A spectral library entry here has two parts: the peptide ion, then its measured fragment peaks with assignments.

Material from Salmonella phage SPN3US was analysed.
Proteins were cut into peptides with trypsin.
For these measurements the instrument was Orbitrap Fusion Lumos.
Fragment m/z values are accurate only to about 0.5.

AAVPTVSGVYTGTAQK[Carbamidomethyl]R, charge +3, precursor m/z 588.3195
115.13   243 (a2)
136.10   697 (immonium Y)
143.05   615 (b2)
171.12   418
175.11   254 (y1)
181.11   534
197.18   544
199.10   693
242.14   370 (b3)
244.14   221
280.14   502 (y4++)
298.21   254
359.34   235 (y6++)
409.82   302 (y7++)
424.20   282
488.25   239 (y3)
491.39   353 (y8++)
502.20   353
508.27   829 (y14+++)
523.33   230
541.28   425
559.29   341 (y4)
613.01   598 (y11++)
660.38   263 (y5)
662.28   229 (y12++)
662.89   332
704.13   240 (y13-H2O++)
713.16   417 (y13++)
717.36   897 (y6)
718.35   460 (y6 iso1)
761.35   434 (y14++)
761.98   999
818.40   798 (y7)
819.38   471 (y7 iso1)
981.48   915 (y8)
982.44   643 (y8 iso1)
1137.56   218 (y10)
1138.53   241
1224.56   275 (y11)
1225.50   321
Confidence in the match: fairly high